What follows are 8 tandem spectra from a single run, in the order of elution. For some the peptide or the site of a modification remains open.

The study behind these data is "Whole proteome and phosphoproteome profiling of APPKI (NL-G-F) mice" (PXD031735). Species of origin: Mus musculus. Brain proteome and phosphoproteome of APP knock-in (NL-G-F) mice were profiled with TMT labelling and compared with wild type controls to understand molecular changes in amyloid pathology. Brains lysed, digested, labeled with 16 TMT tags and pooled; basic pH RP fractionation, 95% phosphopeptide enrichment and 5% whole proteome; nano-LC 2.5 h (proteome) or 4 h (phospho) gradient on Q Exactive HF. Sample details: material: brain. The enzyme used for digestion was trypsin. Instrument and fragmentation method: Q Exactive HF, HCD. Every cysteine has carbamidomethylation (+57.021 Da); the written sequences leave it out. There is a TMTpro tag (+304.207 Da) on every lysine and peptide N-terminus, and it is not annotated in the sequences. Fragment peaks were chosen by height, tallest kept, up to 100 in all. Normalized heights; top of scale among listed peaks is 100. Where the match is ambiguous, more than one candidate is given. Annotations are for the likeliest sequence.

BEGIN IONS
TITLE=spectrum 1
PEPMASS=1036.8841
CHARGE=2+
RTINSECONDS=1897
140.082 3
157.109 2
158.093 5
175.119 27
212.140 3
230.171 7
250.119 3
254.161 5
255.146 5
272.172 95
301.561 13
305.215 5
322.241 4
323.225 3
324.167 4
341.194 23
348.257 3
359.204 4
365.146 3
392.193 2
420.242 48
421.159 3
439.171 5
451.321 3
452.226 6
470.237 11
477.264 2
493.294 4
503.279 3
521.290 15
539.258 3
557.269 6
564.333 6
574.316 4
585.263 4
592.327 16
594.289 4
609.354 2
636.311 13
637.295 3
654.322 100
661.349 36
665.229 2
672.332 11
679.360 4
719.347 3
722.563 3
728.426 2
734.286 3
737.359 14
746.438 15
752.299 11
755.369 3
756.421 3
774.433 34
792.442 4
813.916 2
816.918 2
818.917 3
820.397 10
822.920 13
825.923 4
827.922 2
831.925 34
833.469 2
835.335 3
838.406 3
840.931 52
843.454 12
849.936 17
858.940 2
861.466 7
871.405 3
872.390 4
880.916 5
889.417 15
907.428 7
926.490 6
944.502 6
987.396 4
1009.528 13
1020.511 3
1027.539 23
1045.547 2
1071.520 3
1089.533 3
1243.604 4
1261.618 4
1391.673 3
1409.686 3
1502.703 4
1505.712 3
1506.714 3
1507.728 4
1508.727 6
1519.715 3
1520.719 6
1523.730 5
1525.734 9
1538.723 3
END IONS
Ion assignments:
- 175.12: y1
- 272.17: y2
- 439.17: y3
- 752.30: y6
- 420.24: b1
- 521.29: b2
- 592.33: b3
- 679.36: b4
- 792.44: b5
- 157.11: y1-H2O
- 158.09: y1-NH3
- 254.16: y2-H2O
- 255.15: y2-NH3
- 341.19: y3-H3PO4
- 421.16: y3-H2O
- 470.24: y4-H3PO4
- 557.27: y5-H3PO4
- 654.32: y6-H3PO4
- 734.29: y6-H2O
- 835.34: y7-H3PO4
- 503.28: b2-H2O
- 574.32: b3-H2O
- 661.35: b4-H2O
- 774.43: b5-H2O
- 861.47: b6-H3PO4
- 493.29: a2
- 564.33: a3
- 305.22: whole tag
Proposed peptide: DTASLS[Phospho]T[Phospho]T[Phospho]PSES[Phospho]PR (confidence 0.98)
Source protein: Gephyrin (Gphn, Q8BUV3)

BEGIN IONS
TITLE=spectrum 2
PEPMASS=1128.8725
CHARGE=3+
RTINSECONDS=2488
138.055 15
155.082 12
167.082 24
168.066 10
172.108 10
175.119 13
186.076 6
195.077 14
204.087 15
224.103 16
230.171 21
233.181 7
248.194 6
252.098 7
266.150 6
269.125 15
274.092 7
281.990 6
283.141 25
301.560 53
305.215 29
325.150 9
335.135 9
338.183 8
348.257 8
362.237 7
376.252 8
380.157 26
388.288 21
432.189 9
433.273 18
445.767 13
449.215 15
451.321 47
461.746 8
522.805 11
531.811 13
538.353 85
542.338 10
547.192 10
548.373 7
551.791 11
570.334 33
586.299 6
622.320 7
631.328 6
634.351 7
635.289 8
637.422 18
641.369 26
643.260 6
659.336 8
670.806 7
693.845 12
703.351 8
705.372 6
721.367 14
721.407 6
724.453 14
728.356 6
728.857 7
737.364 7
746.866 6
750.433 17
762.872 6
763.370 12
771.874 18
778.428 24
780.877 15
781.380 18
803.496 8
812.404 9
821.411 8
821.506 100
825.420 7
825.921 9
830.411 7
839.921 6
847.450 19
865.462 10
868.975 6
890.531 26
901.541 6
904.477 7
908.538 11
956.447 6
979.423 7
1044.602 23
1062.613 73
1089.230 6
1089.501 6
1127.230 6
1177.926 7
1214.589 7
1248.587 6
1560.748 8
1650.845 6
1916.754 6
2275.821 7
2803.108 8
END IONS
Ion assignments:
- 451.32: y1
- 538.35: y2
- 637.42: y3
- 724.45: y4
- 821.51: y5
- 908.54: y6
- 1062.61: y8
- 531.81: y8++
- 362.24: b1
- 433.27: b2
- 570.33: b3
- 641.37: b4
- 778.43: b5
- 865.46: b6
- 461.75: b7++
- 803.50: y5-H2O
- 890.53: y6-H2O
- 445.77: y6-H2O++
- 1044.60: y8-H2O
- 522.81: y8-H2O++
- 847.45: b6-H2O
- 904.48: b7-H2O
- 551.79: b9-H3PO4++
- 635.29: b10-H3PO4++
- 670.81: b11-H3PO4++
- 542.34: a3
- 750.43: a5
- 155.08: int(GP)
- 283.14: int(PGQ)
- 305.22: whole tag
Proposed peptide: GAHAHSGPT[Phospho]S[Phospho]AGSSSVPSPGQPGSPSVSK isolated at M+1 (confidence 0.65) / GAHAHSGPT[Phospho]SAGSSSVPS[Phospho]PGQPGSPSVSK isolated at M+1 (confidence 0.10) / GAHAHSGPT[Phospho]SAGSSS[Phospho]VPSPGQPGSPSVSK isolated at M+1 (confidence 0.05) / GAHAHSGPT[Phospho]SAGSS[Phospho]SVPSPGQPGSPSVSK isolated at M+1 (confidence 0.05)
The peaks do not settle the modification site.
Source protein: Protein piccolo (Pclo, Q9QYX7)

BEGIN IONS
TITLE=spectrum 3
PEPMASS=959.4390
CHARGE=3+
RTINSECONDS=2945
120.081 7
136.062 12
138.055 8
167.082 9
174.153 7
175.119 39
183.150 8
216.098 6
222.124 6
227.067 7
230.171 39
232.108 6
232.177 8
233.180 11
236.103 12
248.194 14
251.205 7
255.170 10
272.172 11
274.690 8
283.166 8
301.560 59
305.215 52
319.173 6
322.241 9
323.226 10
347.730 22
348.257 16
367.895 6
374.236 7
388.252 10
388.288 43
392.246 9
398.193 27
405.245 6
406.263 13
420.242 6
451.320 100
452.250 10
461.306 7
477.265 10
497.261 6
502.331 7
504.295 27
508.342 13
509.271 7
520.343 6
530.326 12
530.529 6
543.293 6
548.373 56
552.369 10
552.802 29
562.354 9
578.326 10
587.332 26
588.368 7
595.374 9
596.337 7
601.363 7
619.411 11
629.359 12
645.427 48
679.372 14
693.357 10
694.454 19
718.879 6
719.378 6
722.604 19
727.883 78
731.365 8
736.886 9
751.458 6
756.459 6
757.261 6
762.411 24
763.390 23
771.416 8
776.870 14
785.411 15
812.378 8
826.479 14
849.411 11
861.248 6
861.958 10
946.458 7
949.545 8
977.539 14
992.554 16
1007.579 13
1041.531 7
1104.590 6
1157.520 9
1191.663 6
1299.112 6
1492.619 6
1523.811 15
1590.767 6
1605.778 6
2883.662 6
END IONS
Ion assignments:
- 175.12: y1
- 694.45: y3
- 347.73: y3++
- 405.25: y4++
- 1007.58: y6
- 504.30: y6++
- 1191.66: y8
- 596.34: y8++
- 452.25: b1
- 509.27: b2
- 693.36: b4
- 1157.52: b8
- 587.33: y8-H2O++
- 679.37: y10-H3PO4++
- 629.36: b4-CH4SO
- 849.41: b6-H3PO4
- 946.46: b7-H3PO4
- 578.33: a3
- 305.22: whole tag
Proposed peptide: M[Oxidation]GPSSS[Phospho]PIPS[Phospho]PS[Phospho]PSPTDSKR (confidence 0.55) / M[Oxidation]GPSS[Phospho]SPIPS[Phospho]PS[Phospho]PSPTDSKR (confidence 0.30) / something unlisted (confidence 0.15)
The peaks do not settle the modification site.
Source protein: Protein kinase C gamma type (Prkcg, P63318)

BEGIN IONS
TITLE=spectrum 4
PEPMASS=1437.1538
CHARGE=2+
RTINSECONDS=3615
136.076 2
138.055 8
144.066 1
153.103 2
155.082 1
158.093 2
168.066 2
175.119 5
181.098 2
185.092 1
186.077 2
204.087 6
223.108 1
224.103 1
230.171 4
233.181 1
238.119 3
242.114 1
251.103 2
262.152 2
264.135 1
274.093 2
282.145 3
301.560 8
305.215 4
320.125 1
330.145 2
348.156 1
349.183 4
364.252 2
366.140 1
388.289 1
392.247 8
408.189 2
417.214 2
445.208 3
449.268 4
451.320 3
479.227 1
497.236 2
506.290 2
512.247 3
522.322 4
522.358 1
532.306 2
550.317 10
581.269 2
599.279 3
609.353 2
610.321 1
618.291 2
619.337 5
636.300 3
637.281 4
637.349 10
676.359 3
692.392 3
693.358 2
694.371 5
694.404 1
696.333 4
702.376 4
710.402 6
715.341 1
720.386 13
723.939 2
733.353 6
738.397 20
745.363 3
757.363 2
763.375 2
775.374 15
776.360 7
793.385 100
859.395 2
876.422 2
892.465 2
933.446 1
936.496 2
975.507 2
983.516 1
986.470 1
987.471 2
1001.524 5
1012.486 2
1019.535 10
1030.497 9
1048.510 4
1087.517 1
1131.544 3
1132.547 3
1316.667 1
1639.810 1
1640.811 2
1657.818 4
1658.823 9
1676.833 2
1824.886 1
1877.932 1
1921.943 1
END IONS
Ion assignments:
- 175.12: y1
- 262.15: y2
- 349.18: y3
- 512.25: y4
- 599.28: y5
- 696.33: y6
- 793.39: y7
- 392.25: b1
- 449.27: b2
- 550.32: b3
- 637.35: b4
- 738.40: b5
- 936.50: b7
- 158.09: y1-NH3
- 581.27: y5-H2O
- 775.37: y7-H2O
- 776.36: y7-NH3
- 876.42: y8-H3PO4
- 933.45: y9-H3PO4
- 1030.50: y10-H3PO4
- 1131.54: y11-H3PO4
- 1657.82: y17-H3PO4
- 532.31: b3-H2O
- 619.34: b4-H2O
- 720.39: b5-H2O
- 1019.54: b8-H3PO4
- 364.25: a1
- 522.32: a3
- 609.35: a4
- 710.40: a5
- 155.08: int(PG)
- 185.09: int(PS)
- 223.11: int(SY-CO)
- 224.10: int(PGS-H2O)
- 242.11: int(PGS)
- 251.10: int(SY)
- 264.14: int(PPS-H2O)
- 282.15: int(PPS)
- 330.15: int(PSY-H2O)
- 348.16: int(PSY)
- 445.21: int(PPSY)
- 136.08: imm Y
- 305.22: whole tag
- 1132.55: y11-H3PO4 13C
- 1658.82: y17-H3PO4 13C
Proposed peptide: SGTSTPTT[Phospho]PGSTAITPGT[Phospho]PPSYSSR isolated at M+1 (confidence 0.85) / SGTSTPTT[Phospho]PGSTAIT[Phospho]PGTPPSYSSR isolated at M+1 (confidence 0.05)
The peaks do not settle the modification site.
Source protein: Microtubule-associated protein 2 (Map2, P20357)

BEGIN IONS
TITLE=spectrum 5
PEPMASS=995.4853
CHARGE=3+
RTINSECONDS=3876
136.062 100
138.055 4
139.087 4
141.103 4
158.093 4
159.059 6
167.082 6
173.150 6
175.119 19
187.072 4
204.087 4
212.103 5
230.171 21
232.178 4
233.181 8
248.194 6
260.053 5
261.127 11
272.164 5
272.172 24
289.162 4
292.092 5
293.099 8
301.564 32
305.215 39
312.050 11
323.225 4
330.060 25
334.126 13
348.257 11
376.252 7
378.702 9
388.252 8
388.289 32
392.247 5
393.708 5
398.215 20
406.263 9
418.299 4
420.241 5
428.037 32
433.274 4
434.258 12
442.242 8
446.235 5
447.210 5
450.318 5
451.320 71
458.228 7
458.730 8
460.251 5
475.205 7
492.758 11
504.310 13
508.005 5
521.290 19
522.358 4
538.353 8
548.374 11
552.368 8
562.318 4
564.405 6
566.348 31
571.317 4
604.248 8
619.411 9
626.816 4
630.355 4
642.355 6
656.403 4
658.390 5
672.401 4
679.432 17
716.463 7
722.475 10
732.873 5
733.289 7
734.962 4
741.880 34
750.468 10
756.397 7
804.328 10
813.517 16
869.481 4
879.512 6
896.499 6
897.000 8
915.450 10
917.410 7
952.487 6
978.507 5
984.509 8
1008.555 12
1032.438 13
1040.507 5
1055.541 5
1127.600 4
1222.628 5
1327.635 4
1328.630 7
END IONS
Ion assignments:
- 175.12: y1
- 272.17: y2
- 460.25: y4
- 406.26: b1
- 521.29: b2
- 393.71: b5++
- 915.45: b6
- 458.23: b6++
- 1127.60: b8
- 158.09: y1-NH3
- 442.24: y4-H2O
- 896.50: b11-H3PO4++
- 630.36: a3
- 305.22: whole tag
- 458.73: b6++ 13C
- 897.00: b11-H3PO4++ 13C
Proposed peptide: TDHGAEIVYKS[Phospho]PVVS[Phospho]GDTSPR isolated at M+1 (confidence 0.30) / TDHGAEIVYKS[Phospho]PVVSGDTS[Phospho]PR isolated at M+1 (confidence 0.15) / TDHGAEIVY[Phospho]KS[Phospho]PVVSGDTSPR isolated at M+1 (confidence 0.10) / something unlisted (confidence 0.45)
The peaks do not settle the modification site.

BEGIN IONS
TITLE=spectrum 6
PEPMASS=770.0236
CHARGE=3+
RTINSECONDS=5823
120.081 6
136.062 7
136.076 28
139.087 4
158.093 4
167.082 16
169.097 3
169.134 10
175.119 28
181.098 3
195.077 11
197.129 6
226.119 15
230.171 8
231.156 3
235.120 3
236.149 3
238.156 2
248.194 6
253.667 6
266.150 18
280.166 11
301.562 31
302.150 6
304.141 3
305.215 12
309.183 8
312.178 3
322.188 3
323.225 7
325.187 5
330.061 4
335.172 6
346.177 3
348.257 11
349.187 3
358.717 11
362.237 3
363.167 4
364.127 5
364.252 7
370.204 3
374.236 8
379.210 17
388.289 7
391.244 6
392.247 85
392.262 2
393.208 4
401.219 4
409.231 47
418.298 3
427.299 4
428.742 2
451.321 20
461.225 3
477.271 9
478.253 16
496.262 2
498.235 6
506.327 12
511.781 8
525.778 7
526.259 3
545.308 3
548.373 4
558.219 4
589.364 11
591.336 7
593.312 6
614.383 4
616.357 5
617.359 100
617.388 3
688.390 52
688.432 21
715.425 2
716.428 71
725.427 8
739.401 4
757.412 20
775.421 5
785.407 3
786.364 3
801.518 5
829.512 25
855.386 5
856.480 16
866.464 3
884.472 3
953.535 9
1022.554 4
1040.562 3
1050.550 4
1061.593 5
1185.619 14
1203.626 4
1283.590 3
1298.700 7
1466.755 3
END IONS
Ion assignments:
- 175.12: y1
- 312.18: y2
- 409.23: y3
- 786.36: y6
- 392.25: b1
- 617.36: b3
- 716.43: b4
- 829.51: b5
- 158.09: y1-NH3
- 478.25: y4-H3PO4
- 558.22: y4-H2O
- 591.34: y5-H3PO4
- 688.39: y6-H3PO4
- 855.39: y7-H3PO4
- 526.26: y9-H3PO4++
- 1061.59: b7-H3PO4
- 364.25: a1
- 589.36: a3
- 688.43: a4
- 801.52: a5
- 169.13: int(PV-CO)
- 197.13: int(PV)
- 226.12: int(PQ)
- 235.12: int(PH)
- 325.19: int(PQV)
- 364.13: int(S[Phospho]PV)
- 136.08: imm Y
- 305.22: whole tag
Proposed peptide: SPQVLYS[Phospho]PVS[Phospho]PLS[Phospho]PHR (confidence 0.90) / SPQVLY[Phospho]SPVS[Phospho]PLS[Phospho]PHR (confidence 0.05)
The peaks do not settle the modification site.
Source protein: Protein bassoon (Bsn, O88737)

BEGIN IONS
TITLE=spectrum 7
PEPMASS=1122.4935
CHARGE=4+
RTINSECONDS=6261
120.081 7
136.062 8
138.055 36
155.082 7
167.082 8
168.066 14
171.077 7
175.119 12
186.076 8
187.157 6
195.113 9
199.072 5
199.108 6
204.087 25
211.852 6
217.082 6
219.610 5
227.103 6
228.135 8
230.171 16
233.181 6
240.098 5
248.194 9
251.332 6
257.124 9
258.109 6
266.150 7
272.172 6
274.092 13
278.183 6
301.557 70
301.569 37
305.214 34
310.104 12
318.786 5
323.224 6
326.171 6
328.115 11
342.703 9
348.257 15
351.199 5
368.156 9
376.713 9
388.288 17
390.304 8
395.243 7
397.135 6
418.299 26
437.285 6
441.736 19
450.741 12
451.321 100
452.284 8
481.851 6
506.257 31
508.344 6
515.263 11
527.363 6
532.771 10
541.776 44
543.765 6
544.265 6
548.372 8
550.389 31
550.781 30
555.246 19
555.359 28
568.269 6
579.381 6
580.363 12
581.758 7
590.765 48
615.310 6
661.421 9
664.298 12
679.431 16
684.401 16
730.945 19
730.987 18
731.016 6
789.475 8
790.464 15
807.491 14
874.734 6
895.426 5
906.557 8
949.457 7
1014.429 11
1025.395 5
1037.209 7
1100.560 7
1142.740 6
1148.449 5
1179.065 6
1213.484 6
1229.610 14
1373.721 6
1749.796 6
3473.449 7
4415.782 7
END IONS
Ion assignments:
- 451.32: y1
- 550.39: y2
- 679.43: y3
- 807.49: y4
- 906.56: y5
- 418.30: b1
- 555.36: b2
- 278.18: b2++
- 684.40: b3
- 342.70: b3++
- 555.25: b6++
- 590.77: b7++
- 664.30: b8++
- 661.42: y3-H2O
- 789.48: y4-H2O
- 790.46: y4-NH3
- 395.24: y4-H2O++
- 441.74: b5-H3PO4++
- 506.26: b6-H3PO4++
- 541.78: b7-H3PO4++
- 581.76: b7-H2O++
- 1229.61: b8-H3PO4
- 615.31: b8-H3PO4++
- 1148.45: b16-NH3++
- 390.30: a1
- 527.36: a2
- 155.08: int(PG)
- 228.14: int(QV)
- 240.10: int(EQ-H2O)
- 257.12: int(QQ)
- 258.11: int(EQ)
- 326.17: int(IPD)
- 328.12: int(PDD)
- 120.08: imm F
- 305.21: whole tag
Proposed peptide: LHES[Phospho]EEAFIPDDS[Phospho]SQYRT[Phospho]PS[Phospho]PGEQQQVQEVK (confidence 0.20) / LHES[Phospho]EEAFIPDDSS[Phospho]QYRT[Phospho]PS[Phospho]PGEQQQVQEVK (confidence 0.20) / LHES[Phospho]EEAFIPDDSSQY[Phospho]RT[Phospho]PS[Phospho]PGEQQQVQEVK (confidence 0.10) / LHES[Phospho]EEAFIPDDS[Phospho]S[Phospho]QYRTPS[Phospho]PGEQQQVQEVK (confidence 0.10) / something unlisted (confidence 0.40)
The peaks do not settle the modification site.

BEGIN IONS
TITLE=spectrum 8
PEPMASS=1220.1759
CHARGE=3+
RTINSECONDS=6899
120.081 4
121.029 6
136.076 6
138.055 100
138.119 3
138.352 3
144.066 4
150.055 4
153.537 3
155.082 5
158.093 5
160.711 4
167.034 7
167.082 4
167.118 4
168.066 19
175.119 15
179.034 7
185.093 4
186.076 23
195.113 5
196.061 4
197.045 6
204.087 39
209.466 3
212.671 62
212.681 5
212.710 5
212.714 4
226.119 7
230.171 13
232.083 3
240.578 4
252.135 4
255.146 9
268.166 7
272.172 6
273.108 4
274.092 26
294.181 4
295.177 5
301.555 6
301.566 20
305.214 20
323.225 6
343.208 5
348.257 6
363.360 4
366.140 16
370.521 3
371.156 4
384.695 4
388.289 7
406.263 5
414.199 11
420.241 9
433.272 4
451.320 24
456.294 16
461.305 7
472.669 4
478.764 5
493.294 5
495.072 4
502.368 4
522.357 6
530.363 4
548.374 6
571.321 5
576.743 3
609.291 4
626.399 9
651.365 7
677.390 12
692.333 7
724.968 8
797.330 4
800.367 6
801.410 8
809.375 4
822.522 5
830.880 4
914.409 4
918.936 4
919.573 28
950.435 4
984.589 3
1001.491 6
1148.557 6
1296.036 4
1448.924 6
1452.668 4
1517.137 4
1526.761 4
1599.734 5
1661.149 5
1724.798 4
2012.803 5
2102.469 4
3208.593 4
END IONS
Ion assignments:
- 175.12: y1
- 272.17: y2
- 343.21: y3
- 456.29: y4
- 571.32: y5
- 801.41: y7
- 1001.49: y9
- 1148.56: y10
- 677.39: b3
- 158.09: y1-NH3
- 255.15: y2-NH3
- 809.38: b12-H3PO4++
- 120.08: imm F
- 136.08: imm Y
- 305.21: whole tag
Proposed peptide: RTDSTHSSNES[Phospho]EYTFS[Phospho]SEFAETEDIAPR isolated at M+1 (confidence 0.10) / RTDSTHSSNES[Phospho]EYTFSS[Phospho]EFAETEDIAPR isolated at M+1 (confidence 0.10) / RTDSTHSSNES[Phospho]EY[Phospho]TFSSEFAETEDIAPR isolated at M+1 (confidence 0.05) / RTDSTHSSNESEYTFS[Phospho]S[Phospho]EFAETEDIAPR isolated at M+1 (confidence 0.05) / something unlisted (confidence 0.70)
The peaks do not settle the modification site.